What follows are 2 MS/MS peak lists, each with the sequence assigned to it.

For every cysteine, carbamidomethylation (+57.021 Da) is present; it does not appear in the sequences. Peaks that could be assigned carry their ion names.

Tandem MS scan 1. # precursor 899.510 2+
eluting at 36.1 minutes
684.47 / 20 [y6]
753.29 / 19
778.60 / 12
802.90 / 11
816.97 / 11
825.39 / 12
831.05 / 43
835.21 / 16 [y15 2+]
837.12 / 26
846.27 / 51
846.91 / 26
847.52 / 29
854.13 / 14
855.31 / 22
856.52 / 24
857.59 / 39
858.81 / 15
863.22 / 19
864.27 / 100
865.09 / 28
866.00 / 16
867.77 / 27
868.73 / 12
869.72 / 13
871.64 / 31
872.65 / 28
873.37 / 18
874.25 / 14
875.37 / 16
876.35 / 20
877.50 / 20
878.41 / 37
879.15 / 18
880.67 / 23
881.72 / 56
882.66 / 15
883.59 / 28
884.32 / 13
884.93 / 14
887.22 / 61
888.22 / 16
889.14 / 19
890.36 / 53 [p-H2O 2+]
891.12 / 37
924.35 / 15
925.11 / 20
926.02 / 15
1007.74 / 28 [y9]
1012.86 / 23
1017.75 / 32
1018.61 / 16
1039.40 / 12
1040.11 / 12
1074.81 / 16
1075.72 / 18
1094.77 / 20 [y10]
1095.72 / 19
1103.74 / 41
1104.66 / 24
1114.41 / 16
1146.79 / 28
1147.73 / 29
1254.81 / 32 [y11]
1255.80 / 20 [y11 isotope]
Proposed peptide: ELTSICSPIISKPKPK (confidence 0.90)
Mods: only the fixed ones; Intensity explained: 12%; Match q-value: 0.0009

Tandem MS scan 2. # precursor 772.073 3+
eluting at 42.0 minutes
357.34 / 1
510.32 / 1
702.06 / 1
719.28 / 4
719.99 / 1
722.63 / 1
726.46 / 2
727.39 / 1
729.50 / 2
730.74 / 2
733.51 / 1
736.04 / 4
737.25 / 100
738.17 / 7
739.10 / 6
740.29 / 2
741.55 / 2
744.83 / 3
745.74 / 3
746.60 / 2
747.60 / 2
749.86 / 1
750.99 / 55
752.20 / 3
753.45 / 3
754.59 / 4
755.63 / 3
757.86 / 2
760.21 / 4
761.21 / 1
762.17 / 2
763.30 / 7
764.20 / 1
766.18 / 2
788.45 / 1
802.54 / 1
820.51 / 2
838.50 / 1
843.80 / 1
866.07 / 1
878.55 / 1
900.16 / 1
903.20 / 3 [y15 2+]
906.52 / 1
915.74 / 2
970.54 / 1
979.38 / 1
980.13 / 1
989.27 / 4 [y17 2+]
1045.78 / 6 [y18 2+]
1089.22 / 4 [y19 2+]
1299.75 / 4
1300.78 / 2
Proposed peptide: HSIGDTKVPFCLQSCVKPLK (confidence 0.90)
Mods: only the fixed ones; Intensity explained: 6%; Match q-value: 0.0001

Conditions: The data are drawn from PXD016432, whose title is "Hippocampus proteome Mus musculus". The sample was prepared from Mus musculus. Cleaved with trypsin. Acquired on Orbitrap Fusion ETD with CID. The fragment scans are low resolution (about ±0.5 m/z).